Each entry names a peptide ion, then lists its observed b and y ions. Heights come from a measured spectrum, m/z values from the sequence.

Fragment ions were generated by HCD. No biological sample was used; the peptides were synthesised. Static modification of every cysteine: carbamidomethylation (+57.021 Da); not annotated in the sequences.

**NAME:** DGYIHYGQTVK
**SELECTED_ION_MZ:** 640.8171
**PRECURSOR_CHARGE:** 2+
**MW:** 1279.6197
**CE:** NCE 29
│ mz │ height │ Annotation │
│ 147.11 │ 32 │ y1 │
│ 173.06 │ 3 │ b2 │
│ 246.18 │ 14 │ y2 │
│ 336.12 │ 73 │ b3 │
│ 347.23 │ 9 │ y3 │
│ 416.72 │ 66 │ y7^2+ │
│ 449.20 │ 6 │ b4 │
│ 467.71 │ 2 │ b8^2+ │
│ 473.26 │ 31 │ y8^2+ │
│ 475.29 │ 4 │ y4 │
│ 518.23 │ 5 │ b9^2+ │
│ 532.31 │ 39 │ y5 │
│ 554.79 │ 12 │ y9^2+ │
│ 583.30 │ 45 │ y10^2+ │
│ 586.26 │ 30 │ b5 │
│ 695.37 │ 76 │ y6 │
│ 749.33 │ 17 │ b6 │
│ 806.35 │ 5 │ b7 │
│ 832.43 │ 100 │ y7 │
│ 934.41 │ 12 │ b8 │
│ 945.52 │ 21 │ y8 │
│ 1035.45 │ 16 │ b9 │
│ 1108.58 │ 1 │ y9 │
│ 1134.52 │ 6 │ b10 │

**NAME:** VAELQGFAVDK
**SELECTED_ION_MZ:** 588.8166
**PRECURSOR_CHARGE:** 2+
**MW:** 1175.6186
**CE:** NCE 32
│ mz │ height │ Annotation │
│ 147.11 │ 20 │ y1 │
│ 171.11 │ 100 │ b2 │
│ 262.14 │ 33 │ y2 │
│ 300.16 │ 66 │ b3 │
│ 361.21 │ 18 │ y3 │
│ 413.24 │ 9 │ b4 │
│ 432.25 │ 26 │ y4 │
│ 439.24 │ 6 │ y8^2+ │
│ 541.30 │ 4 │ b5 │
│ 579.31 │ 13 │ y5 │
│ 598.32 │ 3 │ b6 │
│ 636.34 │ 96 │ y6 │
│ 745.39 │ 3 │ b7 │
│ 764.39 │ 51 │ y7 │
│ 877.48 │ 60 │ y8 │
│ 1006.52 │ 55 │ y9 │
│ 1077.56 │ 34 │ y10 │

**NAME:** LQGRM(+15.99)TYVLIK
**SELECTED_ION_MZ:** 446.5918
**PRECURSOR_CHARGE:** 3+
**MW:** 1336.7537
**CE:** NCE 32
│ mz │ height │ Annotation │
│ 147.11 │ 100 │ y1 │
│ 242.15 │ 17 │ b2 │
│ 260.20 │ 69 │ y2 │
│ 373.28 │ 18 │ y3 │
│ 433.71 │ 3 │ b7^2+ │
│ 472.35 │ 11 │ y4 │
│ 483.25 │ 9 │ b8^2+ │
│ 539.79 │ 2 │ b9^2+ │
│ 548.81 │ 54 │ y9^2+ │
│ 612.84 │ 50 │ y10^2+ │
│ 635.41 │ 7 │ y5 │
│ 736.46 │ 4 │ y6 │
│ 866.42 │ 5 │ b7 │
│ 965.49 │ 31 │ b8 │
│ 1078.57 │ 13 │ b9 │

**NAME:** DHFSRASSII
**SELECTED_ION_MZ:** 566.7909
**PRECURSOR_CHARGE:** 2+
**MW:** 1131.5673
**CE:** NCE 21
│ mz │ height │ Annotation │
│ 132.10 │ 13 │ y1 │
│ 245.19 │ 5 │ y2 │
│ 253.09 │ 30 │ b2 │
│ 400.16 │ 9 │ b3 │
│ 444.70 │ 20 │ b8^2+ │
│ 501.24 │ 100 │ b9^2+ │
│ 733.42 │ 8 │ y7 │
│ 880.49 │ 26 │ y8 │
│ 1001.48 │ 15 │ b9 │

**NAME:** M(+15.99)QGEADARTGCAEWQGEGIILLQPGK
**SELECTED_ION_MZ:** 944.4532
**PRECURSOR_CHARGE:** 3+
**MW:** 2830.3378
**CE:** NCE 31
│ mz │ height │ Annotation │
│ 147.11 │ 8 │ y1 │
│ 204.13 │ 14 │ y2 │
│ 276.10 │ 29 │ b2 │
│ 301.19 │ 100 │ y3 │
│ 333.12 │ 7 │ b3 │
│ 429.25 │ 14 │ y4 │
│ 462.17 │ 6 │ b4 │
│ 533.20 │ 4 │ b5 │
│ 542.33 │ 12 │ y5 │
│ 597.24 │ 3 │ b11^2+ │
│ 632.76 │ 4 │ b12^2+ │
│ 655.41 │ 14 │ y6 │
│ 697.28 │ 8 │ b13^2+ │
│ 768.50 │ 12 │ y7 │
│ 790.32 │ 3 │ b14^2+ │
│ 854.35 │ 6 │ b15^2+ │
│ 875.37 │ 4 │ b8 │
│ 938.60 │ 12 │ y9 │
│ 975.89 │ 2 │ b18^2+ │
│ 976.42 │ 8 │ b9 │
│ 1032.43 │ 3 │ b19^2+ │
│ 1033.44 │ 4 │ b10 │
│ 1067.65 │ 3 │ y10 │
│ 1124.67 │ 19 │ y11 │
│ 1252.73 │ 5 │ y12 │
│ 1278.63 │ 4 │ y24^2+ │
│ 1393.55 │ 11 │ b13 │
│ 1579.63 │ 3 │ b14 │

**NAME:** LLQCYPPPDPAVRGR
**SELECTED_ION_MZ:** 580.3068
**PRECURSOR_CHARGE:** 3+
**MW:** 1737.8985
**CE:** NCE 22
│ mz │ height │ Annotation │
│ 227.18 │ 7 │ b2 │
│ 328.20 │ 21 │ y6^2+ │
│ 355.23 │ 10 │ b3 │
│ 434.24 │ 1 │ y8^2+ │
│ 482.77 │ 8 │ y9^2+ │
│ 515.26 │ 5 │ b4 │
│ 531.30 │ 100 │ y10^2+ │
│ 612.83 │ 24 │ y11^2+ │
│ 655.40 │ 5 │ y6 │
│ 678.33 │ 14 │ b5 │
│ 692.84 │ 42 │ y12^2+ │
│ 756.87 │ 22 │ y13^2+ │
│ 775.38 │ 1 │ b6 │
│ 813.41 │ 2 │ y14^2+ │
│ 1084.51 │ 2 │ b9 │

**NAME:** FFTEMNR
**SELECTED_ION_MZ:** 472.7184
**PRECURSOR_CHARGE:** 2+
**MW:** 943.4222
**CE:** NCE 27
│ mz │ height │ Annotation │
│ 175.12 │ 6 │ y1 │
│ 289.16 │ 3 │ y2 │
│ 295.14 │ 13 │ b2 │
│ 325.65 │ 1 │ y5^2+ │
│ 396.19 │ 3 │ b3 │
│ 399.18 │ 1 │ y6^2+ │
│ 420.20 │ 11 │ y3 │
│ 549.24 │ 15 │ y4 │
│ 650.29 │ 100 │ y5 │
│ 797.36 │ 16 │ y6 │

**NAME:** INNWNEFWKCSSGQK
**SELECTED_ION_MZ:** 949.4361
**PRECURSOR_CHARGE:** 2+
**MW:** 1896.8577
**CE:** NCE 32
│ mz │ height │ Annotation │
│ 147.11 │ 24 │ y1 │
│ 228.13 │ 75 │ b2 │
│ 275.17 │ 8 │ y2 │
│ 332.19 │ 25 │ y3 │
│ 342.18 │ 58 │ b3 │
│ 419.22 │ 28 │ y4 │
│ 506.26 │ 29 │ y5 │
│ 528.26 │ 8 │ b4 │
│ 666.29 │ 100 │ y6 │
│ 685.81 │ 7 │ y11^2+ │
│ 771.34 │ 19 │ b6 │
│ 778.85 │ 31 │ y12^2+ │
│ 794.38 │ 88 │ y7 │
│ 835.87 │ 62 │ y13^2+ │
│ 876.38 │ 8 │ b14^2+ │
│ 892.89 │ 40 │ y14^2+ │
│ 980.46 │ 94 │ y8 │
│ 1127.53 │ 76 │ y9 │
│ 1256.57 │ 53 │ y10 │
│ 1370.62 │ 61 │ y11 │